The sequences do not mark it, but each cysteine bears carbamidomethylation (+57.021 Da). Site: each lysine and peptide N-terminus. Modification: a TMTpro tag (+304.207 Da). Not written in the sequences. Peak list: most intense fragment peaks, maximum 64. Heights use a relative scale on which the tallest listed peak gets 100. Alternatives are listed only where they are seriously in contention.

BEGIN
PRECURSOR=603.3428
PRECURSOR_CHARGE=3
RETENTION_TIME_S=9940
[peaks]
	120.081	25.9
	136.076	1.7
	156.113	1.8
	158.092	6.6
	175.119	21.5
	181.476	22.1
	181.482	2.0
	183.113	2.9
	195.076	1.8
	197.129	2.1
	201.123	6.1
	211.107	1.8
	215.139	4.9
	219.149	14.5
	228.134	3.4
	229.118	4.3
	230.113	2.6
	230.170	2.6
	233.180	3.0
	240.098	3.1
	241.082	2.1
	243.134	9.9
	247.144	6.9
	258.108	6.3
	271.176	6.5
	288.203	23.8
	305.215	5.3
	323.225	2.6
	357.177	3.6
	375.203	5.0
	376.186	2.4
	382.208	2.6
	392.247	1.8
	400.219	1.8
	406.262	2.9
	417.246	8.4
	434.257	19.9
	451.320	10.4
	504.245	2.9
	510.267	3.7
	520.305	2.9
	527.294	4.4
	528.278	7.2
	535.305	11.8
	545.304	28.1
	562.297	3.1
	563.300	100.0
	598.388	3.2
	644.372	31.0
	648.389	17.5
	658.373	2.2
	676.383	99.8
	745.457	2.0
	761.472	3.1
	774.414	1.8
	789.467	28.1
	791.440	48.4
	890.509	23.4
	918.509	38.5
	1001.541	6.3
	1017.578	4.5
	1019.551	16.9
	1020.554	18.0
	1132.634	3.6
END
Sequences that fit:
1. EEIIEVFVQELR: confident, 99%
Chemical formula: C76[13C]7H135N17[15N]2O25 | Calculated monoisotopic mass: 1807.0052 Da | Precursor mass error: +0.8 ppm | Matched intensity: 90% | Bond coverage: 11 of 11 | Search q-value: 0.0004 | Source protein: Vasodilator-stimulated phosphoprotein (Vasp, P70460) | Protein positions: 359-370 | Taxon: Mus musculus
Ion assignments: Imm-F 120.081, y1-NH3 158.092, y1 175.119, int(EV-CO) 201.123, int(EV-H2O) 211.107, int(EI-CO) 215.139, int(VF-CO) 219.149, int(VQ) 228.134, int(EV) 229.118, int(QE-CO) 230.113, int(QE-H2O) 240.098, int(EI) 243.134, int(VF) 247.144, int(QE) 258.108, y2-NH3 271.176, y2 288.203, tag ion 305.215, int(VQE) 357.177, int(FVQ) 375.203, int(EVF) 376.186, y3-NH3 400.219, a1 406.262, y3 417.246, b1 434.257, int(FVQE) 504.245, y4-H2O 527.294, y4-NH3 528.278, a2 535.305, y4 545.304, b2 563.300, y5 644.372, a3 648.389, b3-H2O 658.373, b3 676.383, a4 761.472, y6-NH3 774.414, b4 789.467, y6 791.440, y7 890.509, b5 918.509, y8-H2O 1001.541, b6 1017.578, y8 1019.551, y8 isotope 1020.554, y9 1132.634

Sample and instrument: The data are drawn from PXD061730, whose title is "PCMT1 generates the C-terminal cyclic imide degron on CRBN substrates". Organisms in this study: Homo sapiens and Mus musculus. Recorded for this sample: run type: fraction series; material: hippocampus; tmt channels: wild type and Crbn knockout mice (4 each); fraction: 7. Digested with trypsin. The mass spectrometer used was Orbitrap Eclipse, with HCD as the fragmentation method.